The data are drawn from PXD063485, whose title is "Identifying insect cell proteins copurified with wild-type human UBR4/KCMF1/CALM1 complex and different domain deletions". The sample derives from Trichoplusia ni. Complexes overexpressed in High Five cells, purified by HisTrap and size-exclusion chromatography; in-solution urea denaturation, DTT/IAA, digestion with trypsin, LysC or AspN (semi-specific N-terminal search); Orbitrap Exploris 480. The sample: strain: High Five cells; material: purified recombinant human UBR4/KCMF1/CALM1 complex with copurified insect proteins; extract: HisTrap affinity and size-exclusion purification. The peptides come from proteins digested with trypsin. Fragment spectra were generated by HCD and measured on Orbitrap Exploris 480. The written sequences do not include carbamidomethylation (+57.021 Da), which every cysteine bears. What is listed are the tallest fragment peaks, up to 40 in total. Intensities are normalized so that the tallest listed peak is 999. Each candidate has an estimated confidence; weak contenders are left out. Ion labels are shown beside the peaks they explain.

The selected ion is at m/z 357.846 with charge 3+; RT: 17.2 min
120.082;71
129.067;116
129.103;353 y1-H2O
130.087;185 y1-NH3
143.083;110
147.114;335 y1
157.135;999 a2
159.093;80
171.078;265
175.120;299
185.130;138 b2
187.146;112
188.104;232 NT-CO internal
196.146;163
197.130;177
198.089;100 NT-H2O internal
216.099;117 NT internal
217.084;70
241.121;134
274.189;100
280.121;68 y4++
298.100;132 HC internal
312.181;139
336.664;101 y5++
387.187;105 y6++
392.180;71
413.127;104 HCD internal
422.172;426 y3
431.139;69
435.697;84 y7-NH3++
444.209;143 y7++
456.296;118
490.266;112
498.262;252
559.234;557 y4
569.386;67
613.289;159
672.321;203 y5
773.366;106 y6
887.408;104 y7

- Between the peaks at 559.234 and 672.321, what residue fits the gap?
  The step is 113.087; leucine or isoleucine (L/I) has residue mass 113.084 and matches it.

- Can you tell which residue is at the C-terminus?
  It is lysine (K).

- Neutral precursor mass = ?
  It is 1070.516 Da, since (m/z − 1.00728) × 3 gives that value.

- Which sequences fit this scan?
  AINTLHCDK
Estimated confidence: firm
Close rivals: none in contention

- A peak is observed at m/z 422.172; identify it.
  The identity of the m/z 422.172 peak is y3: the last 3 residues (CDK), charge 1+.

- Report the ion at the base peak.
  m/z 157.135: a2, the first 2 residues (AI), charge 1+, minus CO.